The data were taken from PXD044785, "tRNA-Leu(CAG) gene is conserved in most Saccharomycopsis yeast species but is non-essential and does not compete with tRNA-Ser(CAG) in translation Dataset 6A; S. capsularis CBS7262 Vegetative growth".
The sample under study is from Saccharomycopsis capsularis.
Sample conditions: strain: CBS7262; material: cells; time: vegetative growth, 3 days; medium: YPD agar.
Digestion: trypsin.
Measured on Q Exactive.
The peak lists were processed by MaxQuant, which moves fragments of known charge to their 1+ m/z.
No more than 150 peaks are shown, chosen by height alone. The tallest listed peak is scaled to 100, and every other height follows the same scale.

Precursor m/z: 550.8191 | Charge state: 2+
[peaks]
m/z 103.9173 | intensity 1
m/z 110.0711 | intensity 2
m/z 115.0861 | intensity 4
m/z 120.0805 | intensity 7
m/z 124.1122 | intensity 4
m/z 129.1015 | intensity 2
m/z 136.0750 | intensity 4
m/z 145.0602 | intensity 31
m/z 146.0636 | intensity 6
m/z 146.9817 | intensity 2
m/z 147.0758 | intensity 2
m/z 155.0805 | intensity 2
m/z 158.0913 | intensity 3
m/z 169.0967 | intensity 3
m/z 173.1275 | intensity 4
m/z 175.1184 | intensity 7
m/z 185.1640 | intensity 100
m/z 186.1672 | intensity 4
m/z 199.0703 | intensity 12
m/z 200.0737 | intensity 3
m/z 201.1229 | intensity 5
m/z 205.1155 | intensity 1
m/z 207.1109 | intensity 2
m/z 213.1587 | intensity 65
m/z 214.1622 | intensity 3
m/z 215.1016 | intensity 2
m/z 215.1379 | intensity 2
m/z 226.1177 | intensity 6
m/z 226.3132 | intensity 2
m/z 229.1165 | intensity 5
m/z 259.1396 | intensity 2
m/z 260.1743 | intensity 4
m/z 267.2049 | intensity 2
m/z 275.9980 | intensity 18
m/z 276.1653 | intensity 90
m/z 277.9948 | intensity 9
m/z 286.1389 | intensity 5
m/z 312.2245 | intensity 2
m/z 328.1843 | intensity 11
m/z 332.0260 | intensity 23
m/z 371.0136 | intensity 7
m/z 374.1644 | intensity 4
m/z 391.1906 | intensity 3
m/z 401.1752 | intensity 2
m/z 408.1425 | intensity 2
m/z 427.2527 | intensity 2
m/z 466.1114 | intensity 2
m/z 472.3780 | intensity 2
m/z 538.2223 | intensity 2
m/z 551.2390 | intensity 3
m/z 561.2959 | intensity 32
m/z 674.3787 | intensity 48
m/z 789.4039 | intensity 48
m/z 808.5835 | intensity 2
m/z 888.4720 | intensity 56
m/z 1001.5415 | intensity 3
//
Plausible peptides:
1) VLVDLGLDTR - almost certain
Elemental formula: C48H85N13O16; Intensity explained: 73%; Backbone bonds with an ion: 7 of 9; Protein match: ATP-dependent 6-phosphofructokinase (DASC09_060710, A0AAV5QVX4); Residues: 462-471; Order not shown by the fragments: V1-L2, G6-L7
Peak labels:
185.1640  a2
276.1653  y2
213.1587  b2
888.4720  y8
674.3787  y6
789.4039  y7
561.2959  y5
328.1843  internal LVD
175.1184  y1
229.1165  internal DL
286.1389  internal DLG
201.1229  internal DL-28
186.1672  a2 isotope
374.1644  y3-17
158.0913  y1-17
391.1906  y3
214.1622  b2 isotope
215.1016  internal VD
312.2245  b3
259.1396  y2-17
427.2527  b4